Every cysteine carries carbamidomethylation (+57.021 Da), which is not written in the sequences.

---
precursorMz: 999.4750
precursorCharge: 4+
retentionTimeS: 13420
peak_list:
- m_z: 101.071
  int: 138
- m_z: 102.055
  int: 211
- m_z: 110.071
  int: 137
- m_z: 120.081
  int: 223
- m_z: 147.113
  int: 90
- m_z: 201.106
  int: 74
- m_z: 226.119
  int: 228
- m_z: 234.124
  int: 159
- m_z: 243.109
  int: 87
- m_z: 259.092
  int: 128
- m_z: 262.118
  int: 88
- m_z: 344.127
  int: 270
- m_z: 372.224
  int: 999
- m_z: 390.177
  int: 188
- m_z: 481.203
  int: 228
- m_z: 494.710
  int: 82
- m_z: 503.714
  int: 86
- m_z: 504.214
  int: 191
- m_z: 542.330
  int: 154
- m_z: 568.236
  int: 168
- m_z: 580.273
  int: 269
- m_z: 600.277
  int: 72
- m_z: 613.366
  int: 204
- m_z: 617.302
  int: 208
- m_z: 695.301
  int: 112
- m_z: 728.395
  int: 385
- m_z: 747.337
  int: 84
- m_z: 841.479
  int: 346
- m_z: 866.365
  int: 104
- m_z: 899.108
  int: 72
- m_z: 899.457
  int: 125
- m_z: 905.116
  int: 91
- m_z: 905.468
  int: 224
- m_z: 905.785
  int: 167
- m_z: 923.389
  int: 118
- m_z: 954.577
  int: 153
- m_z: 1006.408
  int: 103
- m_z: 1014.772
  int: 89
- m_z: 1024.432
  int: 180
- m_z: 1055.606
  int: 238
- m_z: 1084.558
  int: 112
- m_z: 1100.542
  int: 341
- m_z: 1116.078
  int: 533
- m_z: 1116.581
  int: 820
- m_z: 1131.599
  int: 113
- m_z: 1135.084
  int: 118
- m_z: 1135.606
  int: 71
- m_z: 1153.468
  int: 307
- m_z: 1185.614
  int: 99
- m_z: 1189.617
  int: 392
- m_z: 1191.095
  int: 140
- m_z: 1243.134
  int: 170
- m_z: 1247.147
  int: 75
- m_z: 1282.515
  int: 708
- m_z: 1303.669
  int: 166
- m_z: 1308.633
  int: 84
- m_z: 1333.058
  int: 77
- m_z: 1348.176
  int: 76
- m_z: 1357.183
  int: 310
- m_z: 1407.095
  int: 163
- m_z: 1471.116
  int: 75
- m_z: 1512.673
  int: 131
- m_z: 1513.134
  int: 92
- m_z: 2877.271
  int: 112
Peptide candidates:
* [Carbamyl]-ATEHVNGNGTEEPMDTTSAVIHSENFQTLLDAGLPQK [0.99]
Molecular formula: C168H264N48O63S | Calculated monoisotopic mass: 3993.8651 Da | Precursor mass error: +1.5 ppm | Intensity explained: 61% | Cleavages seen: 21 of 36 | Protein's organism: Homo sapiens | Precursor neutral mass: 3993.871 Da | Residues the ladder does not order: A1-N6, G7-N8, S18-I21, H22-N25, F26-Q27, G33-L34, P35-Q36
Matched peaks: 372.224 y3; 1282.515 b12; 728.395 y7; 841.479 y8; 1357.183 y25++; 1153.468 b11; 344.127 PMD internal; 1055.606 y10; 226.119 PQ internal; 120.081 imm. F; 102.055 imm. E; 613.366 y6; 504.214 b10-NH3++; 390.177 NFQ internal; 1024.432 b10; 1243.134 y23++; 568.236 b11-H2O++; 234.124 NF-CO internal; 542.330 y5; 954.577 y9; 101.071 imm. Q; 110.071 imm. H; 1512.673 b28-NH3++; 259.092 EE internal; 899.457 y16++; 923.389 b9; 1135.084 y21++; 695.301 b6; 1084.558 y20++; 866.365 b8; 1185.614 y22++; 905.116 y25+++; 147.113 y1; 262.118 NF internal; 503.714 b10-H2O++; 1308.633 y24++; 1333.058 b25++; 1348.176 y25-H2O++

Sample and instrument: The sample derives from Homo sapiens. Digestion of the proteins employed trypsin. The data were collected using HCD fragmentation.